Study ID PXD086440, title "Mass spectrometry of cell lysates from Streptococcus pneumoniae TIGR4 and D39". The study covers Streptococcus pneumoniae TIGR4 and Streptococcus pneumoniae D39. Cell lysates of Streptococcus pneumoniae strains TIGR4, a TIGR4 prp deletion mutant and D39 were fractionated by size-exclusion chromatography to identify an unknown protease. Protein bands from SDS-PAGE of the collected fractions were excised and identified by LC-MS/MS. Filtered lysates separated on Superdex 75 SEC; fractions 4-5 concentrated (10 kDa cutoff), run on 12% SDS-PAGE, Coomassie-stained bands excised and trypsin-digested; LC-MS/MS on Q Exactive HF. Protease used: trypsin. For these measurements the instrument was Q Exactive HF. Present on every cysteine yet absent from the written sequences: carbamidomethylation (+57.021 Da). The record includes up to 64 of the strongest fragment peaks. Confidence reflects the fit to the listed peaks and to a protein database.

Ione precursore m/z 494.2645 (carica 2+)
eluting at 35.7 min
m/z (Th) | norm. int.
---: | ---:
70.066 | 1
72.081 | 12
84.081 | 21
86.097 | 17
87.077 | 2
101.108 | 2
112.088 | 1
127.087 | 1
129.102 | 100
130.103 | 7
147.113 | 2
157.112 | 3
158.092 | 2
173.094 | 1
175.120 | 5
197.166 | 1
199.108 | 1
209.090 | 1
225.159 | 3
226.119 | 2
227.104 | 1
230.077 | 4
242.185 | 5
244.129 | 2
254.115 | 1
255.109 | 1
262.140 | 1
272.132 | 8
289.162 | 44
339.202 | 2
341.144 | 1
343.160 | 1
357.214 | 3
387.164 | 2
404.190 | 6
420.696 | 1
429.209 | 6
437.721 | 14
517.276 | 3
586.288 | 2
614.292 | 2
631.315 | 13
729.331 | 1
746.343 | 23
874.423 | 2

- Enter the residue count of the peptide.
  8 residues long.

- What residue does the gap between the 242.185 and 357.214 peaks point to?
  The observed gap, 115.029, agrees with the residue mass of aspartate (D), 115.027.

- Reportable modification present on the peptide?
  The answer is no.

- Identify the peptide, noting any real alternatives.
  LKDNLDNR (very strong)

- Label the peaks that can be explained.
  84.081 immonium K-NH3, 86.097 immonium L/I, 101.108 immonium K, 112.088 immonium R-NH3, 158.092 y1-NH3, 175.120 y1, 225.159 b2-NH3, 230.077 internal DN, 242.185 b2, 244.129 internal KD, 272.132 y2-NH3, 289.162 y2, 339.202 b3-H2O, 343.160 internal DNL, 357.214 b3, 387.164 y3-NH3, 404.190 y3, 429.209 y7-NH3²⁺, 437.721 y7²⁺, 517.276 y4, 614.292 y5-NH3, 631.315 y5, 746.343 y6, 874.423 y7

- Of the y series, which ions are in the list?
  y1, y2, y3, y4, y5, y6 and y7.

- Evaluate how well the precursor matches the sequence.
  m/z calculated: 494.2645. Resulting error: -0.1 ppm.

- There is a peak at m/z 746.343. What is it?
  m/z 746.343 is identified as y6, representing the last 6 residues (DNLDNR), charge 1+.

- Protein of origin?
  Transcriptional regulator, LysR family protein (SPD_0818, A0A0H2ZM26, Streptococcus pneumoniae), residues 263 to 270.